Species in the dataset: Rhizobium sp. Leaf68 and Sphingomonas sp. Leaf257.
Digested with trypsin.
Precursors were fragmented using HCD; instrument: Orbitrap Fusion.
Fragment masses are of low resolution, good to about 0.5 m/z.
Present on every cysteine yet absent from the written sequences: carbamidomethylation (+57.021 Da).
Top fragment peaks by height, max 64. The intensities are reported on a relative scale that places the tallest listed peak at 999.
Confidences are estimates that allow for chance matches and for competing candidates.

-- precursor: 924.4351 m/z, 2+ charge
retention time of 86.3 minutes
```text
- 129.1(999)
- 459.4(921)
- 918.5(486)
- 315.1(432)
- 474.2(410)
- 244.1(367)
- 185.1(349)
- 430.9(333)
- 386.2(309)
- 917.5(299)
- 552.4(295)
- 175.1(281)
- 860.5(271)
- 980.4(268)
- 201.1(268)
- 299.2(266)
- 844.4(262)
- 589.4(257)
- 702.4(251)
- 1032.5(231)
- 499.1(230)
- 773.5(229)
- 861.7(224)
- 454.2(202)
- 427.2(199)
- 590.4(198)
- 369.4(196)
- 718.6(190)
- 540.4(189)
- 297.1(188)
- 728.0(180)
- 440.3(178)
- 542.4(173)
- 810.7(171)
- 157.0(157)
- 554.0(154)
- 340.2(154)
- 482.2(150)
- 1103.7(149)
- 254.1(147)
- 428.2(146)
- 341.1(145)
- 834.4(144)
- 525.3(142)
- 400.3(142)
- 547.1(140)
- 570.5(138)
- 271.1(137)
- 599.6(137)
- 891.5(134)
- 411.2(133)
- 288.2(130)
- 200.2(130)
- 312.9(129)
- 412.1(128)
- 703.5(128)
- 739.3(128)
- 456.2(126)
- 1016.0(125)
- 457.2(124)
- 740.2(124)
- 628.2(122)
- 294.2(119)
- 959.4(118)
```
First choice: ALNEAAGDM[Oxidation]DAALDWLR (high)
Modified residues: oxidation on M9
Explained intensity: 28%
Observed mass: 1846.856 Da
Order taken from the database: A1-L2, A6-D8
Fragment assignments:
```text
- 129.1(999) ?
- 459.4(921) ?
- 918.5(486) ?
- 315.1(432) ?
- 474.2(410) y3+
- 244.1(367) ?
- 185.1(349) b2+
- 430.9(333) ?
- 386.2(309) ?
- 917.5(299) ?
- 552.4(295) ?
- 175.1(281) y1+
- 860.5(271) ?
- 980.4(268) ?
- 201.1(268) ?
- 299.2(266) b3+
- 844.4(262) y7+
- 589.4(257) y4+
- 702.4(251) y5+
- 1032.5(231) ?
- 499.1(230) b5+
- 773.5(229) y6+
- 861.7(224) ?
- 454.2(202) ?
- 427.2(199) ?
- 590.4(198) ?
- 369.4(196) ?
- 718.6(190) ?
- 540.4(189) ?
- 297.1(188) ?
- 728.0(180) ?
- 440.3(178) ?
- 542.4(173) ?
- 810.7(171) ?
- 157.0(157) y1-H2O+ or a2+
- 554.0(154) y9++
- 340.2(154) ?
- 482.2(150) b5-NH3+
- 1103.7(149) ?
- 254.1(147) ?
- 428.2(146) b4+
- 341.1(145) ?
- 834.4(144) ?
- 525.3(142) ?
- 400.3(142) a4+
- 547.1(140) ?
- 570.5(138) ?
- 271.1(137) a3+ or y2-NH3+
- 599.6(137) ?
- 891.5(134) ?
- 411.2(133) b4-NH3+
- 288.2(130) y2+
- 200.2(130) ?
- 312.9(129) ?
- 412.1(128) ?
- 703.5(128) y5+ iso1
- 739.3(128) ?
- 456.2(126) y3-H2O+
- 1016.0(125) ?
- 457.2(124) ?
- 740.2(124) ?
- 628.2(122) ?
- 294.2(119) ?
- 959.4(118) y8+
```